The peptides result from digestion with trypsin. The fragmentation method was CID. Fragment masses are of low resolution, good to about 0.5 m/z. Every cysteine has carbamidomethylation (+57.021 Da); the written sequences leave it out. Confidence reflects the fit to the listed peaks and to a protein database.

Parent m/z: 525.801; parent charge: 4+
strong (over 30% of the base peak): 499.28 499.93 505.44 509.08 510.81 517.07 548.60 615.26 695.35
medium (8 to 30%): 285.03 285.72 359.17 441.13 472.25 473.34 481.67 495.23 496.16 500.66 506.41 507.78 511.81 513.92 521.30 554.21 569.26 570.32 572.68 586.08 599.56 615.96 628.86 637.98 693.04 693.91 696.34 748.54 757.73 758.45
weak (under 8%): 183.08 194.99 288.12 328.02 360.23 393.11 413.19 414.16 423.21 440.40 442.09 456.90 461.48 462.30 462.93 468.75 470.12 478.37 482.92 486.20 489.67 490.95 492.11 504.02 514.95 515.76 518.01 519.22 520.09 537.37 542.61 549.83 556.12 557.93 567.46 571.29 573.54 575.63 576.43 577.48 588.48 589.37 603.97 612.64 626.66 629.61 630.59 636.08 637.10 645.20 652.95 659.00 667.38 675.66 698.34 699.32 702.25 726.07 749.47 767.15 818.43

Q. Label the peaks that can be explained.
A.
y2	288.12
y3	359.17
y4	472.25
y5	569.26
y6	698.34
y13+++	510.81
y14+++	548.60
y16+++	615.26
b11++	637.98
b4-NH3	441.13
b5-NH3	554.21
b11-H2O++	628.86
b12-H2O++	693.04
y12+++ or b8++	481.67
p-H2O++++	521.30
y3 isotope	360.23
b4-NH3 isotope	442.09
y6 isotope	699.32

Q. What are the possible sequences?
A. QESLLSRFEALKEPLAIR
Estimated confidence: secure, 99%

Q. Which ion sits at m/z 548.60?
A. m/z 548.60, ion y14+++, the last 14 residues (LSRFEALKEPLAIR), charge 3+.

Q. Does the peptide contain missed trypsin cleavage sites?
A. Number missed: 2, directly after R7 and K12.

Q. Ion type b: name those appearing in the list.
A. b11.

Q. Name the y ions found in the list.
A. y2, y3, y4, y5, y6, y13, y14 and y16.